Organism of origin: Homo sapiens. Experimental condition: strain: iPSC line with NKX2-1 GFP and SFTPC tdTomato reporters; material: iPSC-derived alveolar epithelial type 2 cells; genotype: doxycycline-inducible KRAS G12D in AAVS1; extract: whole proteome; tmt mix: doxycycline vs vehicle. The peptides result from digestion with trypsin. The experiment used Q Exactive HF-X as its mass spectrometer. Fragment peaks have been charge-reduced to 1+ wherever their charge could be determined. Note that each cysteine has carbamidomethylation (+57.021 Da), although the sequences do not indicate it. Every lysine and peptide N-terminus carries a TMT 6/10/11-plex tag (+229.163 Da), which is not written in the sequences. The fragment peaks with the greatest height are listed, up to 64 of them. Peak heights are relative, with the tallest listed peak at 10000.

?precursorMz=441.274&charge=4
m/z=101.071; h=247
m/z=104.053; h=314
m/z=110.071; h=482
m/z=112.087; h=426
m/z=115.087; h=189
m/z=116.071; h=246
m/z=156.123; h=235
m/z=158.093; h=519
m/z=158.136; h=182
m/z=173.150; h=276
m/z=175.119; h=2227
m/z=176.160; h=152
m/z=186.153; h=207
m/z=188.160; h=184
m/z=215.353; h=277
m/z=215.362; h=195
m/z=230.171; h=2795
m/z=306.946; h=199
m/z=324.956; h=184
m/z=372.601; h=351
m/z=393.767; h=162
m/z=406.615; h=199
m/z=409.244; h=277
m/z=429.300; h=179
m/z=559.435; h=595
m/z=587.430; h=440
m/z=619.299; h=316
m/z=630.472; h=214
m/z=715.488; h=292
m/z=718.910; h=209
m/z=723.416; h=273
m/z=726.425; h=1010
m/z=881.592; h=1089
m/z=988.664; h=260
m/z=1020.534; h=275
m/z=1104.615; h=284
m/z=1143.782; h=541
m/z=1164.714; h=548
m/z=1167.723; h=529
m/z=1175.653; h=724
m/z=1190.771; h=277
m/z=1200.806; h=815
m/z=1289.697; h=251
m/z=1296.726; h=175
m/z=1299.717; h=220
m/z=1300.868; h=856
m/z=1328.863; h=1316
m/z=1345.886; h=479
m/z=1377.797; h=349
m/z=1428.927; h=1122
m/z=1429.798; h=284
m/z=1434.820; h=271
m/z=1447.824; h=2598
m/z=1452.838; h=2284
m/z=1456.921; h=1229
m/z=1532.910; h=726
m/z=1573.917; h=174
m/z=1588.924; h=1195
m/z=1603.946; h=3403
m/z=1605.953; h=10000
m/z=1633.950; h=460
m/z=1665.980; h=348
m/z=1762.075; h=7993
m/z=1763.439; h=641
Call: KAGAKGQQMR
Confidence in the match: secure, 99%
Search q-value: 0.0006
Neutral mass: 1761.067 Da
Stretches of unproven order: none
Annotation:
m/z=101.071; h=247; label=imm Q
m/z=104.053; h=314; label=imm M
m/z=110.071; h=482; label=?
m/z=112.087; h=426; label=imm R-NH3
m/z=115.087; h=189; label=?
m/z=116.071; h=246; label=?
m/z=156.123; h=235; label=?
m/z=158.093; h=519; label=y1-NH3
m/z=158.136; h=182; label=?
m/z=173.150; h=276; label=?
m/z=175.119; h=2227; label=y1
m/z=176.160; h=152; label=?
m/z=186.153; h=207; label=?
m/z=188.160; h=184; label=?
m/z=215.353; h=277; label=?
m/z=215.362; h=195; label=?
m/z=230.171; h=2795; label=cleaved tag
m/z=306.946; h=199; label=?
m/z=324.956; h=184; label=?
m/z=372.601; h=351; label=?
m/z=393.767; h=162; label=b4++
m/z=406.615; h=199; label=?
m/z=409.244; h=277; label=?
m/z=429.300; h=179; label=?
m/z=559.435; h=595; label=a1
m/z=587.430; h=440; label=b1
m/z=619.299; h=316; label=y5
m/z=630.472; h=214; label=a2
m/z=715.488; h=292; label=b3
m/z=718.910; h=209; label=?
m/z=723.416; h=273; label=?
m/z=726.425; h=1010; label=?
m/z=881.592; h=1089; label=?
m/z=988.664; h=260; label=?
m/z=1020.534; h=275; label=?
m/z=1104.615; h=284; label=y8
m/z=1143.782; h=541; label=b5
m/z=1164.714; h=548; label=?
m/z=1167.723; h=529; label=?
m/z=1175.653; h=724; label=y9
m/z=1190.771; h=277; label=?
m/z=1200.806; h=815; label=b6
m/z=1289.697; h=251; label=?
m/z=1296.726; h=175; label=?
m/z=1299.717; h=220; label=?
m/z=1300.868; h=856; label=a7
m/z=1328.863; h=1316; label=b7
m/z=1345.886; h=479; label=?
m/z=1377.797; h=349; label=?
m/z=1428.927; h=1122; label=a8
m/z=1429.798; h=284; label=?
m/z=1434.820; h=271; label=?
m/z=1447.824; h=2598; label=?
m/z=1452.838; h=2284; label=?
m/z=1456.921; h=1229; label=b8
m/z=1532.910; h=726; label=?
m/z=1573.917; h=174; label=?
m/z=1588.924; h=1195; label=?
m/z=1603.946; h=3403; label=?
m/z=1605.953; h=10000; label=?
m/z=1633.950; h=460; label=?
m/z=1665.980; h=348; label=?
m/z=1762.075; h=7993; label=parent
m/z=1763.439; h=641; label=?